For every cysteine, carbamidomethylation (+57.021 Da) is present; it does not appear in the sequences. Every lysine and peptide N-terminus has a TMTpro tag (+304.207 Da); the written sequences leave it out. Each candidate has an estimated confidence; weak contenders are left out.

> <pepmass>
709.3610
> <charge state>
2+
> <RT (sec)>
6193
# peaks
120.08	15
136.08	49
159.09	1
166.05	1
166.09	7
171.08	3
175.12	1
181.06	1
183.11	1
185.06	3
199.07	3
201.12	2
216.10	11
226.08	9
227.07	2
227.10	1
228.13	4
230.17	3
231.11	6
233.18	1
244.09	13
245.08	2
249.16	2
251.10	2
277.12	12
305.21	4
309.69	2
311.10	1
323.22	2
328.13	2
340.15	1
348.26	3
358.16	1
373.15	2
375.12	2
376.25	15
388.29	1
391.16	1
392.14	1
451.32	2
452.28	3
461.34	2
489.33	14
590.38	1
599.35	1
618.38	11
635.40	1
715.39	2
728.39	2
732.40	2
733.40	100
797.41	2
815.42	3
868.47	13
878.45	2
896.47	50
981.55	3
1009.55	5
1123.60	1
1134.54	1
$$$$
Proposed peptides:
#1 AIEDYINEF [99%]
Modifications: only the fixed ones | Chemical formula: C59[13C]7H97N11[15N]2O21 | Theoretical neutral mass: 1416.7098 Da | Mass error: -1.6 ppm | Matched intensity: 85% | Bond coverage: 8 of 8 | From protein: Complement component C9 (C9, P02748) | Position in protein: 497-505 | Precursor neutral mass: 1416.707 Da | Peptide ends: one end was not made by the enzyme | Order not fixed by the main ion series: none
Annotation:
120.08: imm(F)
136.08: imm(Y)
166.09: y1
216.10: int(NE-CO)
226.08: int(NE-H2O)
227.07: int(ED-H2O)
228.13: int(IN)
244.09: int(NE)
245.08: int(ED)
277.12: y2-H2O
305.21: intact tag
340.15: int(IED-H2O)
348.26: a1
358.16: int(IED)
376.25: b1
391.16: y3-H2O
392.14: y3-NH3
461.34: a2
489.33: b2
590.38: a3
618.38: b3
715.39: b4-H2O
733.40: b4
868.47: a5
878.45: b5-H2O
896.47: b5
981.55: a6
1009.55: b6
1123.60: b7

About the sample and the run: Species: Homo sapiens. Proteolysis was carried out with trypsin. The peptide ions were fragmented by HCD; the mass spectrometer was Orbitrap Exploris 480.